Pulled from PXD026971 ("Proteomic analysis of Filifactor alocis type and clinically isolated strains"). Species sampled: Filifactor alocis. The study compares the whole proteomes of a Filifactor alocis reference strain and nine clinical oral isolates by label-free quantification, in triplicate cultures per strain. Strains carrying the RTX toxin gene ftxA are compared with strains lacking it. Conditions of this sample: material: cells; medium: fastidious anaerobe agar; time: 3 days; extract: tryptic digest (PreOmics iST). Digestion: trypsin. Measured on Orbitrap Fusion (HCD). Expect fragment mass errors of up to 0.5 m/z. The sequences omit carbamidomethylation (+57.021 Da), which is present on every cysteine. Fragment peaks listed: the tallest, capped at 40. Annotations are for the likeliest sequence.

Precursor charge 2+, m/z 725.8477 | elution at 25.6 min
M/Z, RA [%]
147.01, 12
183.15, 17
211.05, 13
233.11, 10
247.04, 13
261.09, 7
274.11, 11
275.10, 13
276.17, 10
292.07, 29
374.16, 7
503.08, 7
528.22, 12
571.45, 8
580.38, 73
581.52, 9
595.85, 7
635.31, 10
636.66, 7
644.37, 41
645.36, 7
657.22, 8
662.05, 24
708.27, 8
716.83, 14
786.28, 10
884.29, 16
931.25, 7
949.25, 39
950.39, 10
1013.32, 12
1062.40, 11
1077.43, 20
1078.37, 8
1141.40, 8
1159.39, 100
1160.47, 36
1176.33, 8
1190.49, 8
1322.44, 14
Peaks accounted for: 147.01 -> y1; 274.11 -> b2-H2O; 275.10 -> b2-NH3; 292.07 -> b2; 374.16 -> y3-NH3; 528.22 -> y4; 580.38 -> y9^2; 657.22 -> y5; 662.05 -> y10^2; 716.83 -> precursor-H2O^2; 786.28 -> y6; 931.25 -> y7-H2O; 949.25 -> y7; 950.39 -> y7 13C; 1062.40 -> y8; 1141.40 -> y9-H2O; 1159.39 -> y9; 1160.47 -> y9 13C; 1322.44 -> y10
Match: KYPIYEEHDEK
Match confidence: 99%
Monoisotopic mass: 1449.6776 Da; Precursor error: +2.2 ppm; Intensity explained: 64%; Bond coverage: 8 of 10; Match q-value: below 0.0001; Organism: Filifactor alocis; Order not fixed by the main ion series: H8-E10